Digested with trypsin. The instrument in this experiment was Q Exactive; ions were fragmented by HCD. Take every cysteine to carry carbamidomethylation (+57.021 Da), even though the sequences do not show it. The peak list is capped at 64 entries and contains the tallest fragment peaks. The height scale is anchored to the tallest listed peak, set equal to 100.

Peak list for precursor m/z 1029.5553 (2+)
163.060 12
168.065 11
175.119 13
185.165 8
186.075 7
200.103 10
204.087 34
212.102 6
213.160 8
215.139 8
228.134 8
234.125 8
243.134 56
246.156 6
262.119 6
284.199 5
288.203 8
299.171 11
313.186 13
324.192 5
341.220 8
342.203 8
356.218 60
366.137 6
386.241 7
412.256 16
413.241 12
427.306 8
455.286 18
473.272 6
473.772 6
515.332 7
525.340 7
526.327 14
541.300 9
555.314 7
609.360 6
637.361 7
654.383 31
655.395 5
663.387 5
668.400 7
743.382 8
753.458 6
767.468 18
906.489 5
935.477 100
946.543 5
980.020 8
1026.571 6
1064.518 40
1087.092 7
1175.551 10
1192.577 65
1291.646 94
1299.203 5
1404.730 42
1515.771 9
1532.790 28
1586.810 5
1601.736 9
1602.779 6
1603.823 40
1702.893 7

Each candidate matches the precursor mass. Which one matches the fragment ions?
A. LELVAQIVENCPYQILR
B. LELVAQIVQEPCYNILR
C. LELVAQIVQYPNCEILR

LELVAQIVQEPCYNILR, candidate B. b and y ions with a match: 14 for A, 17 for B and 15 for C.

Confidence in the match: 0.99
Explained peaks:
ion	m/z
y1	175.119
internal LV-CO	185.165
internal AQ	200.103
internal LV	213.160
a2	215.139
internal VQ	228.134
b2	243.134
internal LVA	284.199
y2	288.203
internal VAQ	299.171
internal AQI	313.186
internal ELV-H2O	324.192
internal QIV	341.220
internal ELV	342.203
b3	356.218
internal LVAQ	412.256
internal ELVA	413.241
b4	455.286
y4	515.332
b5	526.327
b6-NH3	637.361
b6	654.383
b7	767.468
y7	935.477
y8	1064.518
y9-NH3	1175.551
y9	1192.577
y10	1291.646
y11	1404.730
y12-NH3	1515.771
y12	1532.790
y13-NH3	1586.810
y13	1603.823
y14	1702.893